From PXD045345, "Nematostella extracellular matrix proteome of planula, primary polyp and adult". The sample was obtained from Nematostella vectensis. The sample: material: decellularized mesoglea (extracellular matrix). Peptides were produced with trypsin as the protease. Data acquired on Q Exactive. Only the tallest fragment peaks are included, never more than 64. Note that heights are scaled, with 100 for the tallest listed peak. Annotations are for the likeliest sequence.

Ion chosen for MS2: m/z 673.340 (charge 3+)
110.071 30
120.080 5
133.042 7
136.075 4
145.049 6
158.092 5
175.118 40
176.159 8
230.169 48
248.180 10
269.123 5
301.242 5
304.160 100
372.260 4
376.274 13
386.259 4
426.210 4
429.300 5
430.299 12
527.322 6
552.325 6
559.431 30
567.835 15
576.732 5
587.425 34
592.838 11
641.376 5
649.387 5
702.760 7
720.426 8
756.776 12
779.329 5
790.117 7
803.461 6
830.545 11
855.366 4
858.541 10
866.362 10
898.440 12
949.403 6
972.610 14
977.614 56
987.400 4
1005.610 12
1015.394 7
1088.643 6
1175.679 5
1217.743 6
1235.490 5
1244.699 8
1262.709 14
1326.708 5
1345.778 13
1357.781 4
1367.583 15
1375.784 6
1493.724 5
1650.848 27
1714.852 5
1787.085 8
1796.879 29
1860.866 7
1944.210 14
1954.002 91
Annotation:
175.12 y(1) +R
304.16 y(2) +E
779.33 y(6)
866.36 y(7) +S
587.43 b(1) +[TMT6plex]-K[TMT6plex]
386.26 b(3)++ +PS
858.54 b(4) +S
1005.61 b(5) +F
1326.71 b(8) +M[Oxidation]SS
1714.85 b(11) +IC[Carbamidomethyl]D
158.09 y(1)-NH3
949.40 y(8)-CH4SO
1367.58 y(12)-CH4SO
1088.64 b(6)-CH4SO
1175.68 b(7)-CH4SO
1262.71 b(8)-CH4SO
1375.78 b(9)-CH4SO
1650.85 b(11)-CH4SO
559.43 a(1)
830.55 a(4)
977.61 a(5)
120.08 imm(F)
133.04 imm(C(cam))
230.17 intact tag
Top candidate: [TMT6plex]-K[TMT6plex]PSSFM[Oxidation]SSIC[Carbamidomethyl]DER
Confidence: secure, 99%
PTMs: a TMT 6/10/11-plex tag on the N-terminus, a TMT 6/10/11-plex tag on K1, oxidation on M6 and carbamidomethylation on C10; Matched intensity: 52%; Bond coverage: 9 of 12; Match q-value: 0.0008; Protein match: ATP-citrate synthase (NEMVEDRAFT_v1g211386, A7SFA3); Taxon: Nematostella vectensis